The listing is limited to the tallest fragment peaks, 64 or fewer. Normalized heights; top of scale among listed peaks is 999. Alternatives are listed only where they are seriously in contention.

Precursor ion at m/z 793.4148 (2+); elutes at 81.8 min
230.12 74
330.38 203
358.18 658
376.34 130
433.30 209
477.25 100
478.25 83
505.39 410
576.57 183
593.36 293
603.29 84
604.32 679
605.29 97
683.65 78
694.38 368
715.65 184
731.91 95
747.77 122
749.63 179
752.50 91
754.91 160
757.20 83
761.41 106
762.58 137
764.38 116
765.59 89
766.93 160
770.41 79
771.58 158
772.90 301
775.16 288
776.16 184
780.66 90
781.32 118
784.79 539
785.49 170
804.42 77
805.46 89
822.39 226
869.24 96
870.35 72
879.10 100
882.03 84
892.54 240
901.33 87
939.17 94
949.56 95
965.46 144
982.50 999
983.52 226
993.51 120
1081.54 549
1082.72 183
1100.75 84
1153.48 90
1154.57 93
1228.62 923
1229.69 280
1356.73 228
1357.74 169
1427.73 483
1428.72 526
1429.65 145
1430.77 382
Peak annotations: {"a1": 330.38, "b1": 358.18, "y1": 376.34, "y2": 433.30, "a2": 477.25, "b2": 505.39, "y3": 593.36, "b3": 604.32, "b3 isotope": 605.29, "y4": 694.38, "b4": 764.38, "precursor-H2O++": 784.79, "y5-H2O": 804.42, "y5-NH3": 805.46, "y5": 822.39, "b5": 892.54, "y6-NH3": 965.46, "y6": 982.50, "y6 isotope": 983.52, "b6": 993.51, "y7": 1081.54, "y7 isotope": 1082.72, "b7": 1153.48, "y8": 1228.62, "y8 isotope": 1229.69}
Rank 1: (tmt)-QFVC(cam)QTC(cam)GK(tmt)
Probability: 99%
Chemical formula: C62[13C]8H114N16[15N]2O19S2
Monoisotopic mass: 1584.8158 Da
Explained intensity: 57%
Cleavages seen: 8 of 8
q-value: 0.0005
Stretches of unproven order: none

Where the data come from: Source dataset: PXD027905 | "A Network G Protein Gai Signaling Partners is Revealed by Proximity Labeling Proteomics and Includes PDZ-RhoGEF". This sample is of Homo sapiens origin. The protease here was trypsin. MS/MS on Orbitrap Fusion, fragmentation by CID. Expect fragment mass errors of up to 0.5 m/z.